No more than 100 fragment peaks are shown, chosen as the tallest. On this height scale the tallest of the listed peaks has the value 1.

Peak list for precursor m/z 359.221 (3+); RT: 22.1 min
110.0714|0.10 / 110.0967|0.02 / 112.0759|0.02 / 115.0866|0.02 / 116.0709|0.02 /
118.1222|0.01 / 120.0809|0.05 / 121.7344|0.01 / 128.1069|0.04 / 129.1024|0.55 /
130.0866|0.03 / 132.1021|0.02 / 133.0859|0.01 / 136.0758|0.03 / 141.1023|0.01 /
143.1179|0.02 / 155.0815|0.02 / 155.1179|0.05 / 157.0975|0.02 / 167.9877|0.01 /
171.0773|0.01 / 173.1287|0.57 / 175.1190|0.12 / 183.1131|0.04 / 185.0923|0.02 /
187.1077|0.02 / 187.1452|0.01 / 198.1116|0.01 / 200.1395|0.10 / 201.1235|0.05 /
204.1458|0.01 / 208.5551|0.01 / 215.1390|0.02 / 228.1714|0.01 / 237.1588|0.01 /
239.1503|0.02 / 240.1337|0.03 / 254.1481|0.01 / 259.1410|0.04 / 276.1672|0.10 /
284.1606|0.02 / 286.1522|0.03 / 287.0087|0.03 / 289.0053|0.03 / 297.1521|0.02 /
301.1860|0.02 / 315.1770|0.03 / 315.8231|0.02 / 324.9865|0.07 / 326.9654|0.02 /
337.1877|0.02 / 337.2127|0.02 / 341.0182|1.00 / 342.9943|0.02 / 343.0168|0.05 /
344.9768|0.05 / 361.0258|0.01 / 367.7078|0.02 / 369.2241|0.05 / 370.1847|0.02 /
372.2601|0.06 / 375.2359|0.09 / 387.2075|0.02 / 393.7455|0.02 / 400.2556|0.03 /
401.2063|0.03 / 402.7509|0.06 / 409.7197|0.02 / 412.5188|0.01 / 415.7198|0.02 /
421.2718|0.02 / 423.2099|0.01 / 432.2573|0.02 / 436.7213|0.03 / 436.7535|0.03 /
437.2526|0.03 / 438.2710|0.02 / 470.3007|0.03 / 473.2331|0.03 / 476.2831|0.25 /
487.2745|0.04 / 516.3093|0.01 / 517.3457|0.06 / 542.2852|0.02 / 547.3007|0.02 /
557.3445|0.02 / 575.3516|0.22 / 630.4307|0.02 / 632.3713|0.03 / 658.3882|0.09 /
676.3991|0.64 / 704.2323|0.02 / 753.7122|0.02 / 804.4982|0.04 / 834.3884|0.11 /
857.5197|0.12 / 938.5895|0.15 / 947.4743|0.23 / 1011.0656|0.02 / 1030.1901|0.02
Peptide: TVAKTVTVTR
Certainty: 99%
Elemental formula: C46H86N14O15; Calculated mass: 1074.6397 Da; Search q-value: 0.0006; From protein: CCR4-NOT transcription complex subunit 1 (CNOT1, A5YKK6); Location: 1047-1056; Protein's organism: Homo sapiens; Precursor neutral mass: 1074.641 Da; Residues whose order the peaks leave open: T1-V2
Assigned peaks: 173.1287 (a2), 175.1190 (y1), 183.1131 (b2-18), 201.1235 (b2), 254.1481 (b3-18), 259.1410 (y2-17), 276.1672 (y2), 301.1860 (internal-AKT), 372.2601 (a4), 375.2359 (y3), 393.7455 (y7-18^2+), 400.2556 (b4), 402.7509 (y7^2+), 438.2710 (y8^2+), 476.2831 (y4), 557.3445 (y5-18), 575.3516 (y5), 658.3882 (y6-18), 676.3991 (y6), 804.4982 (y7), 857.5197 (y8-18)

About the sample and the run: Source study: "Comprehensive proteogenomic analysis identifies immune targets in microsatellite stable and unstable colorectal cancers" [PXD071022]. Taxon: Homo sapiens. Enzyme field: none; sample not digested. Measurements were performed with Orbitrap Ascend as the instrument.